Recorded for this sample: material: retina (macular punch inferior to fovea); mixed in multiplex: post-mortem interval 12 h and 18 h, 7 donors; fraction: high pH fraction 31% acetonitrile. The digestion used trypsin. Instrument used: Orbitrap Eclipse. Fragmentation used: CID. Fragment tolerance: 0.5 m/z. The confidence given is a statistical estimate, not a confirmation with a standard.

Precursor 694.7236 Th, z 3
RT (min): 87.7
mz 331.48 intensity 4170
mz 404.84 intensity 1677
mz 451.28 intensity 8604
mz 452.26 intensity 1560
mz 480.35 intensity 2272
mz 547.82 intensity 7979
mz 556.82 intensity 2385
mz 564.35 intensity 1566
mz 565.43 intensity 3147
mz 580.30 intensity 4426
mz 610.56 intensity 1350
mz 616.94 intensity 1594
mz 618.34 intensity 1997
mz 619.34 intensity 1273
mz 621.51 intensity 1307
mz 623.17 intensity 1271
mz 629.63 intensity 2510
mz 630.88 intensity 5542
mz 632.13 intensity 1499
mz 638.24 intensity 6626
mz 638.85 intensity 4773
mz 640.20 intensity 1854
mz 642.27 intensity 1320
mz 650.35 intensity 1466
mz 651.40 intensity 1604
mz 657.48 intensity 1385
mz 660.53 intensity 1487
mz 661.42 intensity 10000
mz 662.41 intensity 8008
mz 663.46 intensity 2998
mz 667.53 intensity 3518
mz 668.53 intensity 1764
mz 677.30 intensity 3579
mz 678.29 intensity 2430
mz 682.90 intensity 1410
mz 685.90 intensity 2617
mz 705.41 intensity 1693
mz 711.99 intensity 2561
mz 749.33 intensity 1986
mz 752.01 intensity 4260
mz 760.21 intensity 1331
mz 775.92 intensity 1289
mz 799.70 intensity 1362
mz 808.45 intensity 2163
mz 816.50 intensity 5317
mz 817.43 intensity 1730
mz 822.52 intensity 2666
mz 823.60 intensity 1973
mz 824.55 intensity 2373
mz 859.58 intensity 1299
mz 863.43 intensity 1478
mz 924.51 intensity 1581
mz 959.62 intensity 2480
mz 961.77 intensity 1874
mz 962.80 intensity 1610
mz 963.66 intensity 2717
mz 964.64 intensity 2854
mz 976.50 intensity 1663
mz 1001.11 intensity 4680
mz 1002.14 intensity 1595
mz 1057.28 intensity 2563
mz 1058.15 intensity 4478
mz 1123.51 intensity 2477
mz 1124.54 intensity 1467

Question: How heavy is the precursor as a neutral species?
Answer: 2081.149 Da, obtained as 3 × (m/z − 1.00728).

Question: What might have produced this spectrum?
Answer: (+304.21)-DMVVNLFHELEK(+304.21) (prob. 0.99)

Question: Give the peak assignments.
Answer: 451.28: y1; 452.26: y1 M+1; 580.30: y2; 610.56: y7²⁺; 630.88: b8²⁺; 650.35: b3; 667.53: y8²⁺; 749.33: b4; 752.01: b10²⁺; 816.50: b11²⁺; 822.52: y4; 863.43: b5; 959.62: y5; 976.50: b6; 1123.51: b7; 1124.54: b7 M+1

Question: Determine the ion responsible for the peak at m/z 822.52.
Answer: Peak at m/z 822.52, assigned y4: the last 4 residues (ELEK), charge 1+.

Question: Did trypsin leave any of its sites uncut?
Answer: The peptide contains none.

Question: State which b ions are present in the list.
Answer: b3, b4, b5, b6, b7, b8, b10 and b11.